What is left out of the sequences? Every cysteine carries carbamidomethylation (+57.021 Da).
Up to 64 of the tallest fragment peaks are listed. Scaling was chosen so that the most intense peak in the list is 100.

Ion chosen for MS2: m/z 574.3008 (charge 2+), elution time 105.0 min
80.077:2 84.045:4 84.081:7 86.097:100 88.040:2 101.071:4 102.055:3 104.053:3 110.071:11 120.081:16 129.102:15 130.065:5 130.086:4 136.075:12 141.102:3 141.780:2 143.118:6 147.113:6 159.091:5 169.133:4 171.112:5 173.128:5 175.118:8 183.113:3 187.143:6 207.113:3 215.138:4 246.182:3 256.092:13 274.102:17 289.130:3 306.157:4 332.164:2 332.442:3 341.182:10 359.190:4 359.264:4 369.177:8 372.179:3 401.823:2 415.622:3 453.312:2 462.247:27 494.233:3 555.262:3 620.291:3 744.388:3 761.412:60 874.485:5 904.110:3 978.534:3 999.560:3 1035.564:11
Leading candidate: GDTIWLGVMR
How sure: 99%
Other candidates: none
PTMs: none; Molecular formula: C51H82N14O14S; Monoisotopic mass: 1146.5856 Da; Mass error: +1.3 ppm; Backbone bonds with an ion: 5 of 9; Protein match: DinB family protein (BATR1942_08440, A0ABN3Z988); Observed mass: 1146.587 Da
Ion assignments: 86.097: Imm-L/I | 88.040: Imm-D | 104.053: Imm-M | 143.118: int(LG-CO) | 159.091: Imm-W | 171.112: int(LG) | 175.118: y1 | 187.143: int(TI-CO) | 215.138: int(TI) | 256.092: b3-H2O | 274.102: b3 | 289.130: y2-NH3 | 306.157: y2 | 369.177: b4-H2O | 462.247: y4 | 744.388: y6-NH3 | 761.412: y6 | 874.485: y7

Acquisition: Taxon: Bacillus atrophaeus ATCC 9372. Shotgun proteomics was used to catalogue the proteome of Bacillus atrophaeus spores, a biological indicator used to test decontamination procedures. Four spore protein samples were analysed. Conditions of this sample: strain: ATCC 9372; material: spores; extract: SDS-PAGE single band, trypsin digest. Protease used: trypsin. The instrument used was Q Exactive HF.